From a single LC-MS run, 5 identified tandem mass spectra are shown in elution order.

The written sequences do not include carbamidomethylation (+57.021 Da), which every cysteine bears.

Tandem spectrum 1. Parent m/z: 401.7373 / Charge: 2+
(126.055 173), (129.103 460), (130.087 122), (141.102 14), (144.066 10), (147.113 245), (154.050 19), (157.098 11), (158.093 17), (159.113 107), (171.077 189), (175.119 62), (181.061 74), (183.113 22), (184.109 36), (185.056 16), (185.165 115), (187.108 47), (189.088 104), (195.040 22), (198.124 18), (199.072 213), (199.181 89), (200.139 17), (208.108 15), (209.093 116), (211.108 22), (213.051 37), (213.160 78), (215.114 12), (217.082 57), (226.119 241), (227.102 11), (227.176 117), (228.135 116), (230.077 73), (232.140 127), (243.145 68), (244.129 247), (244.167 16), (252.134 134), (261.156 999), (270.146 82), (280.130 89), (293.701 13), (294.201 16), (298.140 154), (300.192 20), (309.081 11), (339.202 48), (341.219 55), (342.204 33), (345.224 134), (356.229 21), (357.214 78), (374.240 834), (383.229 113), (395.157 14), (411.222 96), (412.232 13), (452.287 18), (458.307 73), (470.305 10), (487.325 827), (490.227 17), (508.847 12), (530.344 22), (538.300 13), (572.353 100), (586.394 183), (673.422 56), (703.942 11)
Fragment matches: 129.103 = y1-H2O | 130.087 = y1-NH3 | 147.113 = y1 | 159.113 = internal SV-CO | 185.165 = internal VL-CO | 187.108 = internal SV | 189.088 = a2 | 199.072 = b2-H2O | 199.181 = internal LL-CO | 200.139 = internal LN-CO | 213.160 = internal VL | 217.082 = b2 | 227.176 = internal LL | 228.135 = internal LN | 243.145 = y2-H2O | 244.129 = y2-NH3 | 244.167 = y4++ | 261.156 = y2 | 293.701 = y5++ | 298.140 = b3-H2O | 300.192 = internal SVL | 341.219 = internal LLN | 356.229 = y3-H2O | 357.214 = y3-NH3 | 374.240 = y3 | 411.222 = b4-H2O | 487.325 = y4 | 586.394 = y5 | 673.422 = y6
Match: ESVLLNK (99%)
Chemical formula: C35H63N9O12 | Calculated monoisotopic mass: 801.4596 Da | Bonds covered: 6 of 6 | Neutral mass: 801.460 Da

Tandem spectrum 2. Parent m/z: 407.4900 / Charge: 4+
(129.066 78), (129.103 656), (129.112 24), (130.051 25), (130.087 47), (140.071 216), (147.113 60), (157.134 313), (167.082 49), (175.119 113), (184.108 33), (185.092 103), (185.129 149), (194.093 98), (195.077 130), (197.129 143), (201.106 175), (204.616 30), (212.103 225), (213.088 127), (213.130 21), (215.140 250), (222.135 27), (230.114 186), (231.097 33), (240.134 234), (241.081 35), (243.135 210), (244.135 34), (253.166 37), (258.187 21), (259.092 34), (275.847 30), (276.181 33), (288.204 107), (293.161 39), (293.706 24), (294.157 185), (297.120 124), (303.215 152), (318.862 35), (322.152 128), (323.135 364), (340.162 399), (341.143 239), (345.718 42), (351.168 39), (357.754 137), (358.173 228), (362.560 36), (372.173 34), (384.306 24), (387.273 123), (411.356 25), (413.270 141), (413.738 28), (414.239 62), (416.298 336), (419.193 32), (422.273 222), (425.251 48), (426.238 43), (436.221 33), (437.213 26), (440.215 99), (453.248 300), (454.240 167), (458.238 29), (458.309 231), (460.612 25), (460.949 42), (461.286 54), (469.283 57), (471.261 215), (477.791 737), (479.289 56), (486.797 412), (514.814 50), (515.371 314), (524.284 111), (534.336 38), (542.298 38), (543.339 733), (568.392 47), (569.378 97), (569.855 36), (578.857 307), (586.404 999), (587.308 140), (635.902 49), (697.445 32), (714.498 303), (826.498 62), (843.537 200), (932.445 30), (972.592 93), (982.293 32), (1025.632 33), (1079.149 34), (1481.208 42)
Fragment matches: 129.103 = y1-H2O | 129.112 = Imm-R | 130.087 = y1-NH3 | 147.113 = y1 | 157.134 = internal LA-CO | 185.129 = internal LA | 212.103 = b2-H2O | 213.088 = b2-NH3 | 215.140 = internal LE-CO | 230.114 = b2 | 231.097 = internal EE-CO | 241.081 = internal EE-H2O | 243.135 = internal LE | 258.187 = y4++ | 259.092 = internal EE | 293.706 = y5++ | 303.215 = y2 | 340.162 = b3-H2O | 341.143 = b3-NH3 | 357.754 = y6++ | 358.173 = b3 | 362.560 = y9+++ | 413.270 = y7-H2O++ | 414.239 = internal TQLA | 416.298 = y3 | 422.273 = y7++ | 453.248 = b4-H2O | 471.261 = b4 | 477.791 = y8-H2O++ | 486.797 = y8++ | 515.371 = y4 | 524.284 = b5-H2O | 534.336 = y9-H2O++ | 542.298 = b5 | 543.339 = y9++ | 569.378 = y5-NH3 | 569.855 = y10-H2O++ | 578.857 = y10++ | 586.404 = y5 | 714.498 = y6 | 843.537 = y7 | 972.592 = y8
Match: QTQLALEEKAVLRK (90%)
Chemical formula: C71H127N21O22 | Calculated monoisotopic mass: 1625.9465 Da | Bonds covered: 12 of 13 | Neutral mass: 1625.931 Da

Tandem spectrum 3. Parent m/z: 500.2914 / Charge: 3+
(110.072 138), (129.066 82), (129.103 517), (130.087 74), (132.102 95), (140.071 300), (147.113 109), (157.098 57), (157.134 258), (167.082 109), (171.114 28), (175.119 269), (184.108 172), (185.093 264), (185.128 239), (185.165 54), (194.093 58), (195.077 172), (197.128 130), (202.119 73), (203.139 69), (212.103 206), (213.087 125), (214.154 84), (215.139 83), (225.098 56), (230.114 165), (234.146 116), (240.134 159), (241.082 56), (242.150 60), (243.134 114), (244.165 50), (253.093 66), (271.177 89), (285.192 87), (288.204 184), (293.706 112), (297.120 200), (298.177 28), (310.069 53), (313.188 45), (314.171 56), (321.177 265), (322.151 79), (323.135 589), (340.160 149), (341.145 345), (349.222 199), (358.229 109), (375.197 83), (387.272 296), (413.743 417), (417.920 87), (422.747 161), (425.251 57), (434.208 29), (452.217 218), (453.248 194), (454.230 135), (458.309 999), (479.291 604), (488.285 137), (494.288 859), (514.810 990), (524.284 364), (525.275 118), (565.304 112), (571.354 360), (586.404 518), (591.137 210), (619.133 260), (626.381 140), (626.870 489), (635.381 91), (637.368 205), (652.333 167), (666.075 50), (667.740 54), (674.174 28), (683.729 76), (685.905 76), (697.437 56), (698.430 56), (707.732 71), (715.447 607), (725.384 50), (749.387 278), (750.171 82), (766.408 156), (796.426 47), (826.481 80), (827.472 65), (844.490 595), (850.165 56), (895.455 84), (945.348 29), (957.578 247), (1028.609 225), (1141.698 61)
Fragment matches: 157.134 = internal LA-CO | 171.114 = internal AV | 175.119 = y1 | 185.128 = internal LA | 202.119 = a2 | 212.103 = b2-H2O | 213.087 = b2-NH3 | 214.154 = internal QL-CO | 215.139 = internal LE-CO | 230.114 = b2 | 242.150 = internal QL | 243.134 = internal LE | 271.177 = y2-NH3 | 285.192 = y5-NH3++ | 288.204 = y2 | 293.706 = y5++ | 313.188 = internal QLA | 314.171 = internal ALE | 340.160 = b3-H2O | 341.145 = b3-NH3 | 349.222 = y6-H2O++ | 358.229 = y6++ | 387.272 = y3 | 413.743 = y7-H2O++ | 422.747 = y7++ | 453.248 = b4-H2O | 454.230 = b4-NH3 | 458.309 = y4 | 479.291 = y8++ | 494.288 = prec-H2O+++ | 514.810 = y9++ | 524.284 = b5-H2O | 571.354 = y10++ | 586.404 = y5 | 626.381 = y11-H2O++ | 626.870 = y11-NH3++ | 635.381 = y11++ | 637.368 = b6-H2O | 685.905 = y12++ | 697.437 = y6-H2O | 715.447 = y6 | 766.408 = b7-H2O | 826.481 = y7-H2O | 844.490 = y7 | 895.455 = b8-H2O | 957.578 = y8 | 1028.609 = y9 | 1141.698 = y10
Match: QTQLALEEKAVLR (99%)
Chemical formula: C65H115N19O21 | Calculated monoisotopic mass: 1497.8515 Da | Bonds covered: 12 of 12 | Neutral mass: 1497.852 Da

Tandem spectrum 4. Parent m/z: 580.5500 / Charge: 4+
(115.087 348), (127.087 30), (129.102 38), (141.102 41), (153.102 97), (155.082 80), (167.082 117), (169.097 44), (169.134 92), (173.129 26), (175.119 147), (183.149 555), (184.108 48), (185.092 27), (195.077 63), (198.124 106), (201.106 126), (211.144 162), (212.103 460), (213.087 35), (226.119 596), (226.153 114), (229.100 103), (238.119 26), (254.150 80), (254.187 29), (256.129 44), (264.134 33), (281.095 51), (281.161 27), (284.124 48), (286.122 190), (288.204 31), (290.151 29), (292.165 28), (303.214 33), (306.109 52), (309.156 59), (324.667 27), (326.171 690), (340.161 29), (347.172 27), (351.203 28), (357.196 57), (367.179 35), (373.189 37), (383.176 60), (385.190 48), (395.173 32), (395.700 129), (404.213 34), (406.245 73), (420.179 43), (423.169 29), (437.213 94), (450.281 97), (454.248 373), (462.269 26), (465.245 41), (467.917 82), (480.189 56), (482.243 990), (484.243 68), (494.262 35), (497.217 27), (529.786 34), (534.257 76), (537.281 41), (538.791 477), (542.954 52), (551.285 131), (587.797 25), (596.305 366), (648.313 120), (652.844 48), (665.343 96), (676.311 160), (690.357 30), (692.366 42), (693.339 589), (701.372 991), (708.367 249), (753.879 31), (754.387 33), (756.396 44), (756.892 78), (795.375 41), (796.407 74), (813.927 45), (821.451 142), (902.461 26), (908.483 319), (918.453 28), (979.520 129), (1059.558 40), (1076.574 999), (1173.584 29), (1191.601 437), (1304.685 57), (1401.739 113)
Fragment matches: 127.087 = internal GP-CO | 141.102 = internal PA-CO | 155.082 = internal GP | 169.097 = internal PA | 175.119 = y1 | 183.149 = internal PI-CO | 184.108 = internal PN-CO | 185.092 = internal DP-CO | 198.124 = internal PQ-CO | 201.106 = a2 | 211.144 = internal PI | 212.103 = internal PN | 213.087 = internal DP | 226.119 = internal PQ | 229.100 = b2 | 238.119 = internal PAS-H2O | 254.150 = internal GPV | 256.129 = internal PAS | 281.161 = y4-H2O++ | 284.124 = internal DPA | 286.122 = b3 | 303.214 = y2 | 309.156 = internal PNP | 326.171 = internal PID | 340.161 = internal NPQ | 351.203 = internal GPVP | 383.176 = b4 | 385.190 = internal MGPV | 437.213 = internal PNPQ | 450.281 = y3 | 454.248 = a5 | 467.917 = y12+++ | 482.243 = b5 | 494.262 = internal PIDPA | 529.786 = y9-H2O++ | 534.257 = internal EEFK | 538.791 = y9++ | 542.954 = y14+++ | 551.285 = internal PQPID | 596.305 = y10++ | 652.844 = y11++ | 665.343 = a7 | 676.311 = b7-NH3 | 690.357 = y5-H2O | 692.366 = y12-H2O++ | 693.339 = b7 | 701.372 = y12++ | 708.367 = y5 | 756.396 = y13-H2O++ | 756.892 = y13-NH3++ | 813.927 = y14++ | 821.451 = y6 | 908.483 = y7 | 918.453 = b9 | 979.520 = y8 | 1076.574 = y9 | 1173.584 = y10-H2O | 1191.601 = y10 | 1304.685 = y11 | 1401.739 = y12
Match: PMGPVPNPQPIDPASLEEFKR (99%)
Chemical formula: C104H163N27O31S | Calculated monoisotopic mass: 2318.1729 Da | Bonds covered: 16 of 20 | Neutral mass: 2318.171 Da

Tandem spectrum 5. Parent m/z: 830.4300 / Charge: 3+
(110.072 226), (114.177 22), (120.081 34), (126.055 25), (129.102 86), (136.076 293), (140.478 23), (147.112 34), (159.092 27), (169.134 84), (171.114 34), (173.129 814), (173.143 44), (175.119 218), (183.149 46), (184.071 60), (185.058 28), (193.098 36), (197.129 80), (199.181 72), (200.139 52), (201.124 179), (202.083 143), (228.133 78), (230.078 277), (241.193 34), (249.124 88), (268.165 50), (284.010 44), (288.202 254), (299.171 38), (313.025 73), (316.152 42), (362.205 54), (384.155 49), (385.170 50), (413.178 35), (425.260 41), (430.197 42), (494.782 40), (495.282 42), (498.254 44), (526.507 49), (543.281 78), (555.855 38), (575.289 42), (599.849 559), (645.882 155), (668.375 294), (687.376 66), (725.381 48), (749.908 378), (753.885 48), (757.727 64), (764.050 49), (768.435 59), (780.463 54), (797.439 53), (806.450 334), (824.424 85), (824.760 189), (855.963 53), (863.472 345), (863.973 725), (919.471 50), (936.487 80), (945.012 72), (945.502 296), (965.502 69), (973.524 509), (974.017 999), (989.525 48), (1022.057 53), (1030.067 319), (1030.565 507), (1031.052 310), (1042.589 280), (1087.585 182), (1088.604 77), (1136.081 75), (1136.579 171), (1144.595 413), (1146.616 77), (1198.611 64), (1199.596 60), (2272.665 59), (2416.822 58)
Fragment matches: 110.072 = Imm-H | 136.076 = Imm-Y | 171.114 = internal LG | 173.129 = a2 | 175.119 = y1 | 200.139 = internal NL-CO | 201.124 = b2 | 202.083 = internal DN-CO | 228.133 = internal NL | 230.078 = internal DN | 268.165 = internal PLG | 316.152 = b3 | 430.197 = b4 | 494.782 = y9++ | 495.282 = y9++ isotope | 543.281 = b5 | 599.849 = y11++ | 668.375 = y12++ | 725.381 = y19+++ | 749.908 = y13++ | 797.439 = y14-H2O++ | 806.450 = y14++ | 824.424 = prec-H2O+++ | 824.760 = prec-NH3+++ | 863.973 = y15++ | 936.487 = y16-H2O++ | 945.502 = y16++ | 965.502 = y17-NH3++ | 974.017 = y17++ | 1022.057 = y18-NH3++ | 1030.565 = y18++ | 1087.585 = y19++ | 1136.081 = y20-H2O++ | 1136.579 = y20-NH3++
Match: SLDNLGYN(deam)LYHPLGSELASIRR (90%); or SLDNLGYNLYHPLGSELASIRR with an M+1 precursor (5%)
Chemical formula: C110H173N31O35 | Calculated monoisotopic mass: 2488.2710 Da | Bonds covered: 12 of 21 | Neutral mass: 2488.268 Da

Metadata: Species sampled: Homo sapiens. Protease used: trypsin. Fragmented using HCD.